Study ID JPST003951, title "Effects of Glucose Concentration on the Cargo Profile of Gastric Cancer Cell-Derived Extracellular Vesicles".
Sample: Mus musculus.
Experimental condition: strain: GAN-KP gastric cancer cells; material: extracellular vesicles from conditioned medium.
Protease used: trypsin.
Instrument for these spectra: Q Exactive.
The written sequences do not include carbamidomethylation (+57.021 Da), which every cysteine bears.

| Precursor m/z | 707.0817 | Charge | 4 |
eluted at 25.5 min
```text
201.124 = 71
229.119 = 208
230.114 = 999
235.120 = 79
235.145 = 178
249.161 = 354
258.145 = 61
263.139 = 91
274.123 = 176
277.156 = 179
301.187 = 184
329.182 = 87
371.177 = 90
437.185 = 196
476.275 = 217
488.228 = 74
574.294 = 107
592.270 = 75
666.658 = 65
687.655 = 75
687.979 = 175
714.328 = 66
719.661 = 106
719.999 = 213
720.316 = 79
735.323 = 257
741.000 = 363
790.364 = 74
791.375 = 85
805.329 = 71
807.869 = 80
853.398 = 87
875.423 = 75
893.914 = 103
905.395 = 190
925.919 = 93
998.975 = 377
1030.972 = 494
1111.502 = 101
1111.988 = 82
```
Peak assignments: 476.275 (y4), 592.270 (y9 2+), 925.919 (y15 2+), 1030.972 (y17 2+), 687.655 (y17 3+), 741.000 (y18 3+), 230.114 (b3), 329.182 (b4), 258.145 (y2-H2O), 720.316 (y6-H2O), 893.914 (y15-CH4SO 2+), 998.975 (y17-CH4SO 2+), 301.187 (a4), 371.177 (int(LCP)), 437.185 (int(YLC))
Proposed peptide: TGAVYLCPLTAHKDDCERM(ox)DISEK
Match probability: 0.90
Alternatives: none close
Chemical formula: C117H189N33O42S3
Bonds covered: 7 of 23
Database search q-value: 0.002
Species: Mus musculus
Measured neutral mass: 2824.298 Da